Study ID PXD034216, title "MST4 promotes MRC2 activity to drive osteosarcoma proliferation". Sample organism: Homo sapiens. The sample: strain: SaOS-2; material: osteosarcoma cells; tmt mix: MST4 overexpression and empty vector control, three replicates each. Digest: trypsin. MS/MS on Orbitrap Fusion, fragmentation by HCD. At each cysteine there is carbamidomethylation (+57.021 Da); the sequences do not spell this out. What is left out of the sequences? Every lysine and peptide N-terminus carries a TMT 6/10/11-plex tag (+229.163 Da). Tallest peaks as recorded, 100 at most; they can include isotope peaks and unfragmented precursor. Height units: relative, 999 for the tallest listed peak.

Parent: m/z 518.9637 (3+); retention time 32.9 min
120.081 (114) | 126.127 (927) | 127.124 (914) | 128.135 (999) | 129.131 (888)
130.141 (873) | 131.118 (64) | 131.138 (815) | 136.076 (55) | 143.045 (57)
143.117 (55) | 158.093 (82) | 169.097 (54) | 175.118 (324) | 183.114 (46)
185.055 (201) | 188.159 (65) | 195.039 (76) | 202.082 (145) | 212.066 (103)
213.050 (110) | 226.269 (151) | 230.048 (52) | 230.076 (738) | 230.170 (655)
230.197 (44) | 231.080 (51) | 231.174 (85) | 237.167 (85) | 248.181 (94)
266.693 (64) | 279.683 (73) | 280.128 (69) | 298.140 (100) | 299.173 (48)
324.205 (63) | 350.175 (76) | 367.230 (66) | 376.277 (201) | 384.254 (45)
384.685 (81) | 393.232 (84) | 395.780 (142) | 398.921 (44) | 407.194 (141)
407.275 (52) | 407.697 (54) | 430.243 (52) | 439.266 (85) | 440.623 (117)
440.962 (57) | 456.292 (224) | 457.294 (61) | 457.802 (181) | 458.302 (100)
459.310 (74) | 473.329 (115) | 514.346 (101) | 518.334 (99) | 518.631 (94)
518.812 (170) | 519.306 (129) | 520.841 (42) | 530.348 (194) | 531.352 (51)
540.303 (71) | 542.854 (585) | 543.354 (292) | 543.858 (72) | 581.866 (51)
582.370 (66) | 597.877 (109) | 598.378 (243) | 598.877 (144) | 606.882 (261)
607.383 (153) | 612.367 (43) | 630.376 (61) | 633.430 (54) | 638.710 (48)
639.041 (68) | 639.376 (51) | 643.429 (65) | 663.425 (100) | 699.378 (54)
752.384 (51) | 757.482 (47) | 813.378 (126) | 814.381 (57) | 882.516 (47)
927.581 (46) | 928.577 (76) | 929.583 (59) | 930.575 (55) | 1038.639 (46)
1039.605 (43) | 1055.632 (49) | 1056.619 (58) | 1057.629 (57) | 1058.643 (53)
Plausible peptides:
1) HW[Dioxidation]GGNVLGPK | low
Fragment annotation:
y1	376.277
y2	473.329
y2 2+	237.167
y3	530.348
y4	643.429
b1	367.230
b4 2+	350.175
b5	813.378
b5 2+	407.194
intact tag	230.170
reporter	126.127
reporter	127.124
reporter	128.135
reporter	129.131
reporter	130.141
reporter	131.138
intact tag isotope	231.174
b5 2+ isotope	407.697
y3 isotope	531.352
b5 isotope	814.381